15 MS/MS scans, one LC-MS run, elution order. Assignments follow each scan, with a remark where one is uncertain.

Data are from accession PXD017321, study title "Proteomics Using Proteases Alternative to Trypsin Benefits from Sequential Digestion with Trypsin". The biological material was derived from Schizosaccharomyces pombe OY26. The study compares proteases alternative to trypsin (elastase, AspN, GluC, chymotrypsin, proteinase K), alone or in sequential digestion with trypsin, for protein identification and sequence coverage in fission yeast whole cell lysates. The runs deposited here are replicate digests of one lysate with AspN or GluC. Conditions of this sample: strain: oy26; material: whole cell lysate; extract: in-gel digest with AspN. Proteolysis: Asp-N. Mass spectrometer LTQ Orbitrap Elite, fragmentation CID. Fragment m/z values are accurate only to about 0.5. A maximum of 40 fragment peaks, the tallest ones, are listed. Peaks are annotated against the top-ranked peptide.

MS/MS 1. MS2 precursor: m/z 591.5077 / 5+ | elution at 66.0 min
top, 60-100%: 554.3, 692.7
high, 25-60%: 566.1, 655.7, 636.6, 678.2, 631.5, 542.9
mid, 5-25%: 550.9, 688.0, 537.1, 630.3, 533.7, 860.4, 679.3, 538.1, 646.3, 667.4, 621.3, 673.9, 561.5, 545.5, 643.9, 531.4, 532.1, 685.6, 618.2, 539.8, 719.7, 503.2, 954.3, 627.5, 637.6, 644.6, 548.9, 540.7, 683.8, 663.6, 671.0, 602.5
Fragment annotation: y13^2+ = 655.7, y14^2+ = 719.7, y16^3+ = 566.1, y18^2+ = 954.3, y18^3+ = 636.6
Proposed sequence: DATKC(cam)TELKPDWAKGWSRKGAALHGLG (confidence 90%)
Mods: carbamidomethylation on C5; Molecular formula: C130H205N39O38S; Protein: Heat shock protein sti1 homolog (sti1, Q9USI5)

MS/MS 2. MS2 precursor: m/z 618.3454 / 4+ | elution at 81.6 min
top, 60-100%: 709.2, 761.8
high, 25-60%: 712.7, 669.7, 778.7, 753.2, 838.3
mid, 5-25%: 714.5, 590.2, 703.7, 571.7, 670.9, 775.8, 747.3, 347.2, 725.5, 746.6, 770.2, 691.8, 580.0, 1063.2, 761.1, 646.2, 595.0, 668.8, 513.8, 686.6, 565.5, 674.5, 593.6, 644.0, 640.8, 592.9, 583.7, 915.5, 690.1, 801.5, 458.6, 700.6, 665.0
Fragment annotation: y3 = 347.2, y6 = 674.5, y11^2+ = 592.9, y14^2+ = 778.7, y19^3+ = 753.2, b7 = 915.5, b7^2+ = 458.6, b9^2+ = 580.0, b10^2+ = 644.0, b11^2+ = 700.6, b19^3+ = 746.6
Proposed sequence: DVYRLMHENKIAGRIVLDLSK (confidence 99%)
Mods: none; Molecular formula: C109H184N32O31S; Protein: Alcohol dehydrogenase (adh1, P00332)

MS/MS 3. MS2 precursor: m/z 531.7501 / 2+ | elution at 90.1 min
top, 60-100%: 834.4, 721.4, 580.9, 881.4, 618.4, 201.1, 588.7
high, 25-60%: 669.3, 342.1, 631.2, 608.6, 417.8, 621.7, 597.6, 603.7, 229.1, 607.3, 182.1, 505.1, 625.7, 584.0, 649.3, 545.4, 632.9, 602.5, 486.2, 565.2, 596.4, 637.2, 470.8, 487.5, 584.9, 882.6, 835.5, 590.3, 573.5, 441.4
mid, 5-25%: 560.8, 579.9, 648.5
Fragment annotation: y1 = 182.1, y2 = 342.1, y6 = 834.4, y6^2+ = 417.8, b2 = 229.1, b7 = 881.4, b7^2+ = 441.4, b5-H2O = 590.3, a2 = 201.1, y5 or b6 = 721.4, y6 M+1 = 835.5, b7 M+1 = 882.6
Proposed sequence: DILEHIC(cam)Y (confidence 99%)
Mods: carbamidomethylation on C7; Molecular formula: C47H71N11O15S; Protein: DNA-directed RNA polymerase II subunit RPB2 (rpb2, Q02061)

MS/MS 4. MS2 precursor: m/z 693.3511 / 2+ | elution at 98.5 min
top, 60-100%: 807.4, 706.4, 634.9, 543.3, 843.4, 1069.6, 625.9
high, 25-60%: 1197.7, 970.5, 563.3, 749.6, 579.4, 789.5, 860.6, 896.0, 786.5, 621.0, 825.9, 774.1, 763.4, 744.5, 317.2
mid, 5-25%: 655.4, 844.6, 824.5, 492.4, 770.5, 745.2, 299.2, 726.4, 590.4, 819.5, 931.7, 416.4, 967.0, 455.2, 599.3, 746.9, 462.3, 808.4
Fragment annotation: y3 = 317.2, y4 = 416.4, y5 = 579.4, y7 = 843.4, b5 = 543.3, b6 = 706.4, b7 = 807.4, b8 = 970.5, b9 = 1069.6, b10 = 1197.7, b10^2+ = 599.3, b11^2+ = 634.9, y3-H2O = 299.2, b7 M+1 = 808.4, y7 M+1 = 844.6
Proposed sequence: DDKALYTYVQAV (confidence 99%)
Mods: none; Molecular formula: C63H96N14O21; Protein: Large ribosomal subunit protein eL31 (rpl31, Q9URX6)

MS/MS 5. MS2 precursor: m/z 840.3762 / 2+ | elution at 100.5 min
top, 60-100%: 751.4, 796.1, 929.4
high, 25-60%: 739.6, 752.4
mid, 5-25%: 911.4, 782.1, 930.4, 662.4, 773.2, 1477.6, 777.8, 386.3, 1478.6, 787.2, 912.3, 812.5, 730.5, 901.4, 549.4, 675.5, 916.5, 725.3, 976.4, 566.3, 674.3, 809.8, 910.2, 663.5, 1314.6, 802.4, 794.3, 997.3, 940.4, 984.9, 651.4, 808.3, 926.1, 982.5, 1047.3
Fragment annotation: y6 = 751.4, b6 = 773.2, b8 = 929.4, b11 = 1314.6, b12 = 1477.6, b12^2+ = 739.6, b13^2+ = 796.1, y9-H2O = 976.4, b8-H2O = 911.4, b12-H2O^2+ = 730.5, a7 = 802.4, a8 = 901.4, y6 M+1 = 752.4, b8-H2O M+1 = 912.3, b8 M+1 = 930.4, b12 M+1 = 1478.6
Proposed sequence: DYFMESGVPC(cam)KYLA (confidence 90%)
Mods: carbamidomethylation on C10; Molecular formula: C76H110N16O23S2; Protein: Multifunctional protein ura1 (ura1, Q09794)

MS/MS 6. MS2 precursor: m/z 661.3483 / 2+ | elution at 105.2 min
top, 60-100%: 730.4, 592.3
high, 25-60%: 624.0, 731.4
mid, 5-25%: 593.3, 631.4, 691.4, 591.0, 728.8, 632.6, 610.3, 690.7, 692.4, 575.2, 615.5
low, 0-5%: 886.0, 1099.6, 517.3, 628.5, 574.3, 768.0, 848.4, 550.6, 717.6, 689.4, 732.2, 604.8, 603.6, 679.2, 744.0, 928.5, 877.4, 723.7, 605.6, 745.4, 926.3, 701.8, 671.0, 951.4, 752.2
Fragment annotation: y6 = 592.3, y7 = 691.4, b5 = 631.4, b6 = 730.4, b8 = 928.5, b10 = 1099.6, b11^2+ = 624.0, y6-H2O = 574.3, y6-NH3 = 575.2, y6 M+1 = 593.3, b5 M+1 = 632.6, y7 M+1 = 692.4, b6 M+1 = 731.4
Proposed sequence: DVRFIVPTGNFG (confidence 99%)
Mods: none; Molecular formula: C61H92N16O17; Protein: Threonine synthase (thrc, Q42598)

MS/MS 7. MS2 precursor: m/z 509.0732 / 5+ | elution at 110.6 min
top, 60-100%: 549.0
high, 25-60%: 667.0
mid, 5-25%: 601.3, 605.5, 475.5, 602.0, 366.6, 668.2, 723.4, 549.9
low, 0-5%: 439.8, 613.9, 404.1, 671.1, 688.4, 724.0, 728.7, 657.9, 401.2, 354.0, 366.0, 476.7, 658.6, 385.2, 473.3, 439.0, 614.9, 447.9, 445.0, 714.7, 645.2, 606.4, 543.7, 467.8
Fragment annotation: y7^2+ = 439.8, y8^2+ = 475.5, y9^2+ = 549.0, y10^2+ = 605.5, b6 = 688.4, b11^2+ = 601.3, b12^2+ = 667.0
Proposed sequence: DLRFGVKNGVDMIFASFIRRAE (confidence 90%)
Mods: none; Molecular formula: C114H181N33O31S; Protein: Pyruvate kinase (pyk1, Q10208)

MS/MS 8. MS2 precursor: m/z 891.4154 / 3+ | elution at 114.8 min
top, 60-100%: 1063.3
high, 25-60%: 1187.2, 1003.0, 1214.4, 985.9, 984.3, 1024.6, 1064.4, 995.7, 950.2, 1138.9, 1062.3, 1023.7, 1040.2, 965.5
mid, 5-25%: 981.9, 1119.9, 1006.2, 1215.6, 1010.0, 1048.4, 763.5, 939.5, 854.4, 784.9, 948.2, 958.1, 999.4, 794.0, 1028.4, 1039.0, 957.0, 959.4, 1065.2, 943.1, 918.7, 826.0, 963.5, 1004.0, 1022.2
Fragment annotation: y21^2+ = 1138.9, y22^2+ = 1187.2, b19^2+ or y18^2+ = 959.4, y19^2+ or b20^2+ = 1023.7
Proposed sequence: DLAPETENGAFTFGNGPQAQGEFKF (confidence 60%)

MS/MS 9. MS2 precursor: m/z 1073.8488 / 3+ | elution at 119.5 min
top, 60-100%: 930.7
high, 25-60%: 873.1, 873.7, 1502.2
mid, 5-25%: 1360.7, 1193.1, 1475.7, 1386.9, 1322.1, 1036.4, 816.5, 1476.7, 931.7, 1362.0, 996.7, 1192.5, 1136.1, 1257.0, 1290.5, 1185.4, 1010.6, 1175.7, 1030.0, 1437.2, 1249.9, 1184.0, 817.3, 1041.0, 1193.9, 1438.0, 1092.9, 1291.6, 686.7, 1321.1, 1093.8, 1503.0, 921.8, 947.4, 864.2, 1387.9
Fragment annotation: y9 = 1036.4, y12 = 1360.7, y13 = 1475.7, b13^2+ = 686.7, b15^2+ = 816.5, b16^2+ = 873.1, b17^2+ = 930.7, b20^2+ = 1092.9, b21^2+ = 1136.1, b22^2+ = 1192.5, b23^2+ = 1257.0, b24^2+ = 1321.1, b25^2+ = 1386.9, b26^2+ = 1437.2, b27^2+ = 1502.2, b16-H2O^2+ = 864.2, y13 M+1 = 1476.7
Proposed sequence: DARKVPGFDNLSAMEIDPNLSIQEMTEQA (confidence 90%)
Mods: none; Molecular formula: C136H219N37O49S2; Protein: ATPase get3 (get3, Q9P7F8)

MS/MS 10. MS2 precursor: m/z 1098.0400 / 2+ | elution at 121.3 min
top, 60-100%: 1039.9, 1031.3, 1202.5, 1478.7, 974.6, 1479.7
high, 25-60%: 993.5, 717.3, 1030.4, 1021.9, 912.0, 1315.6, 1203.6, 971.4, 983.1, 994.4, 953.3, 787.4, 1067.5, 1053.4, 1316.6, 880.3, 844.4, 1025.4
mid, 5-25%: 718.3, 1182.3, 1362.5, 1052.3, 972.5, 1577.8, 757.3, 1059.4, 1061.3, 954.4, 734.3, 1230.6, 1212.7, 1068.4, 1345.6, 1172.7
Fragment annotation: y11 = 1202.5, y12 = 1315.6, y13 = 1478.7, y14 = 1577.8, b6 = 717.3, b7 = 880.3, b8 = 993.5, b17^2+ = 983.1, b6 M+1 = 718.3, b8 M+1 = 994.4, y11 M+1 = 1203.6, y12 M+1 = 1316.6, y13 M+1 = 1479.7
Proposed sequence: DEEPFVYINPDDTSIKTIV (confidence 90%)
Mods: none; Molecular formula: C99H151N21O35; Protein: Multisite-specific tRNA:(cytosine-C(5))-methyltransferase trm4b (trm4b, O13935)

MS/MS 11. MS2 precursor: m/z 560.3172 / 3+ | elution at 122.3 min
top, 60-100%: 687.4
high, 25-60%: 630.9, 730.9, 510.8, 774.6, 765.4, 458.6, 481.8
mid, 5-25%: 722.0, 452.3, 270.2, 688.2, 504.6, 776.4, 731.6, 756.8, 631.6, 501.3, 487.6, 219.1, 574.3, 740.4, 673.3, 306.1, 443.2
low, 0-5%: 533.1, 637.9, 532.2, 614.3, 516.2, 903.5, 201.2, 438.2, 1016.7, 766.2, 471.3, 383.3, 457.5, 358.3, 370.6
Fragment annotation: y2 = 219.1, y3 = 306.1, y5 = 532.2, y7 = 776.4, b6 = 740.4, b7 = 903.5, b7^2+ = 452.3, b9^2+ = 574.3, b10^2+ = 630.9, b11^2+ = 687.4, b12^2+ = 730.9, y2-H2O = 201.2, y13-H2O^2+ = 774.6, b7-H2O^2+ = 443.2, b12-H2O^2+ = 722.0
Proposed sequence: IEQKIQYPFLLSLS (confidence 55%); else DKGKFEVVPFLLSSL (confidence 35%)
The evidence is split between these peptides.

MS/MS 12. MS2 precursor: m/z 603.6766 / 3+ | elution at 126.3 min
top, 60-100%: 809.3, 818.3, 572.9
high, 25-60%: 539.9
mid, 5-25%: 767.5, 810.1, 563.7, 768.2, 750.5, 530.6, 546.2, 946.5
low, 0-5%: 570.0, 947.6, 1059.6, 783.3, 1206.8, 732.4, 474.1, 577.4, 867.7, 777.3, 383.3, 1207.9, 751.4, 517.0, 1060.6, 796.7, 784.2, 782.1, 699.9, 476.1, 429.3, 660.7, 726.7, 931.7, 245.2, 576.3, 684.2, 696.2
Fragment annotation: y7 = 750.5, y14^2+ = 783.3, b8 = 946.5, b8^2+ = 474.1, b9 = 1059.6, b9^2+ = 530.6, b10 = 1206.8, b13^2+ = 767.5, b14^2+ = 818.3, b15^2+ = 867.7, b14-H2O^2+ = 809.3, b15-H2O^3+ = 572.9, y7 M+1 = 751.4, b8 M+1 = 947.6, b9 M+1 = 1060.6, b10 M+1 = 1207.9
Proposed sequence: DELLKLYALFKQATVG (confidence 99%)
Mods: none; Molecular formula: C85H137N19O24; Protein: Putative acyl-CoA-binding protein (SPBC1539.06, Q9Y7Z3)

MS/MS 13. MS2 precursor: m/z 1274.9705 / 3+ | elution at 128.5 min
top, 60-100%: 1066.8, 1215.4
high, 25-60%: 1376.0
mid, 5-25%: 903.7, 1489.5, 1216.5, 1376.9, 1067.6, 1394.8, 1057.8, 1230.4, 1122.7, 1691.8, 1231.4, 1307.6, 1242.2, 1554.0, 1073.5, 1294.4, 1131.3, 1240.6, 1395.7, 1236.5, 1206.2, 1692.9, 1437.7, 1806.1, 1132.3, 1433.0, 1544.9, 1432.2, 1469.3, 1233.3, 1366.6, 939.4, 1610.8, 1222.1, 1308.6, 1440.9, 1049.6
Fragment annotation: y12 = 1437.7, y16^2+ = 903.7, y20^2+ = 1066.8, y21^2+ = 1131.3, y23^2+ = 1215.4, y25^2+ = 1294.4, y26^2+ = 1376.0, y28^2+ = 1489.5, b10 = 1073.5, b11 = 1236.5, b12 = 1307.6, b16 = 1691.8, b28^2+ = 1440.9, y23-H2O^2+ = 1206.2, b12 M+1 = 1308.6
Proposed sequence: DAFSALIQNLYASPAEPGTAPLGTYPHPC(cam)VHLTVNT (confidence 90%)
Mods: carbamidomethylation on C29; Molecular formula: C172H260N44O53S; Protein: Eukaryotic translation initiation factor 3 subunit F (eif3f, O43060)

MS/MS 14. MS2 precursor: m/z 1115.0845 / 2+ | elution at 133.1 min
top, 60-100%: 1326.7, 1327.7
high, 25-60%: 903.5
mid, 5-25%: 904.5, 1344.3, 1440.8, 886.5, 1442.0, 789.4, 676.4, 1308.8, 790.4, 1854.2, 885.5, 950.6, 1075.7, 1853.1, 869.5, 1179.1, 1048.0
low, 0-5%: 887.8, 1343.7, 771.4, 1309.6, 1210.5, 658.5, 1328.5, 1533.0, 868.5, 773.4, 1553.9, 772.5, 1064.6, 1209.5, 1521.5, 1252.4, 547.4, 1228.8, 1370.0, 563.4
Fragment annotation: y6 = 547.4, y8 = 773.4, y13 = 1326.7, y14 = 1440.8, y15 = 1553.9, b5 = 563.4, b6 = 676.4, b7 = 789.4, b8 = 903.5, b17 = 1853.1, y13-H2O = 1308.8, b7-H2O = 771.4, b8-H2O = 885.5, b8-NH3 = 886.5, b8 M+1 = 904.5, y13-H2O M+1 = 1309.6, y13 M+1 = 1327.7, y14 M+1 = 1442.0, b17 M+1 = 1854.2
Proposed sequence: DQFTAIINPPQAC(cam)ILAVGTTV (confidence 90%)
Mods: carbamidomethylation on C13; Molecular formula: C99H161N25O31S; Protein: Dihydrolipoyllysine-residue acetyltransferase component of pyruvate dehydrogenase complex, mitochondrial (lat1, O59816)

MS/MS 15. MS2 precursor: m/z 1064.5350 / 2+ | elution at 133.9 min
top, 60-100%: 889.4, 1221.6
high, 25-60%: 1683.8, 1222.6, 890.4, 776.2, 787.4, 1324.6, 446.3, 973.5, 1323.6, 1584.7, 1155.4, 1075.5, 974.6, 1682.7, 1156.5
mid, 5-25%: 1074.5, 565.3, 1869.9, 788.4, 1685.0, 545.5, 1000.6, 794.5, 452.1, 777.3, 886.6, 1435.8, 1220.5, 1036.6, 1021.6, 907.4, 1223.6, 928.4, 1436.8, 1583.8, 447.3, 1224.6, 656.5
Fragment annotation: y4 = 446.3, y5 = 545.5, y7 = 787.4, y8 = 886.6, y9 = 973.5, y10 = 1074.5, y11 = 1221.6, y13 = 1435.8, b3 = 452.1, b4 = 565.3, b6 = 794.5, b7 = 907.4, b9 = 1155.4, b13 = 1583.8, b14 = 1682.7, b6-H2O = 776.2, b7-H2O = 889.4, b8-H2O = 1036.6, b11-H2O = 1323.6, b11-NH3 = 1324.6, y4 M+1 = 447.3, y7 M+1 = 788.4, b7-H2O M+1 = 890.4, y11 M+1 = 1222.6, y13 M+1 = 1436.8
Proposed sequence: (ac)-MDYIQTLFTSVNQVGEKI (confidence 99%)
Mods: acetylation on the N-terminus; Molecular formula: C95H150N22O31S; Protein: Probable mitochondrial import receptor subunit tom40 (tom40, O13656)